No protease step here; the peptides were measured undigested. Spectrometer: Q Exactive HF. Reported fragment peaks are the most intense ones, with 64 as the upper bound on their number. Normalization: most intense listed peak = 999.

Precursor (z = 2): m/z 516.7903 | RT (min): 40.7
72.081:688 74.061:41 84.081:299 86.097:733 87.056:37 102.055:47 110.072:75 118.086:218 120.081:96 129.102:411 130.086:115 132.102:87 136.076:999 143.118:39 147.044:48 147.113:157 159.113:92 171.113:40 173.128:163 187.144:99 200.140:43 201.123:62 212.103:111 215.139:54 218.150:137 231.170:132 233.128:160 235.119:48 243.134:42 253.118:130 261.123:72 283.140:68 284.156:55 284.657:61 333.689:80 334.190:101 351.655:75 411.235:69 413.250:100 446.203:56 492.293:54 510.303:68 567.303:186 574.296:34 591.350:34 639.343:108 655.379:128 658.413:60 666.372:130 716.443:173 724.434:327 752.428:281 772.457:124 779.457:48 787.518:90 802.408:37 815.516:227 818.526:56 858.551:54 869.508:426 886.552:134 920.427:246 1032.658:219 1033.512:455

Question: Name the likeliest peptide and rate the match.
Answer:
  YPNAKVELV	99%

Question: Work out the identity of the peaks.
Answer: 118.086 -> y1 | 231.170 -> y2 | 658.413 -> y6 | 772.457 -> y7 | 869.508 -> y8 | 261.123 -> b2 | 446.203 -> b4 | 574.296 -> b5 | 802.408 -> b7 | 233.128 -> a2 | 283.140 -> internal PNA | 411.235 -> internal PNAK | 413.250 -> internal NAKV | 510.303 -> internal PNAKV | 639.343 -> internal PNAKVE | 72.081 -> Imm-V | 84.081 -> Imm-K-17 | 86.097 -> Imm-L/I | 87.056 -> Imm-N | 102.055 -> Imm-E | 136.076 -> Imm-Y

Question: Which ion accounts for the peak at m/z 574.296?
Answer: For m/z 574.296, the assignment is b5: the first 5 residues (YPNAK), charge 1+.

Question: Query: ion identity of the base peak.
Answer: That peak, m/z 136.076, is Imm-Y: the immonium ion of tyrosine.

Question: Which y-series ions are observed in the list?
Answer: y1, y2, y6, y7 and y8.